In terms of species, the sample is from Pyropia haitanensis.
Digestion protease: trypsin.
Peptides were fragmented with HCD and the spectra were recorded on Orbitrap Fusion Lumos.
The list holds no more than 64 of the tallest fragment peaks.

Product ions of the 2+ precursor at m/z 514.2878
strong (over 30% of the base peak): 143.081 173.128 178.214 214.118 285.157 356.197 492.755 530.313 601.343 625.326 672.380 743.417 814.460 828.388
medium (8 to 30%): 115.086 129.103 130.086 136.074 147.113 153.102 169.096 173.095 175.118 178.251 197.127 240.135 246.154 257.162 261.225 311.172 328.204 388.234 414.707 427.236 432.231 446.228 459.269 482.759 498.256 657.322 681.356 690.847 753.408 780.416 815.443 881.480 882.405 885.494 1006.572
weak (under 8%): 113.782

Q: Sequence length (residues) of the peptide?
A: Residue count: 13.

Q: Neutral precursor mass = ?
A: That works out to 1026.561 Da: (m/z − 1.00728) × 2.

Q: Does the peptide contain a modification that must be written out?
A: No, there is none to report.

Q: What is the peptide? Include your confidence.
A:
- AAAAAAAAAARAA [secure]

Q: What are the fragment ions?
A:
| m/z | ion |
|---|---|
| 115.086 | a2 |
| 143.081 | b2 |
| 214.118 | b3 |
| 257.162 | a4 |
| 285.157 | b4 |
| 356.197 | b5 |
| 388.234 | y4 |
| 427.236 | b6 |
| 459.269 | y5 |
| 530.313 | y6 |
| 601.343 | y7 |
| 672.380 | y8 |
| 743.417 | y9 |
| 814.460 | y10 |
| 885.494 | y11 |

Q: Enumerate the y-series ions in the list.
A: y4, y5, y6, y7, y8, y9, y10 and y11.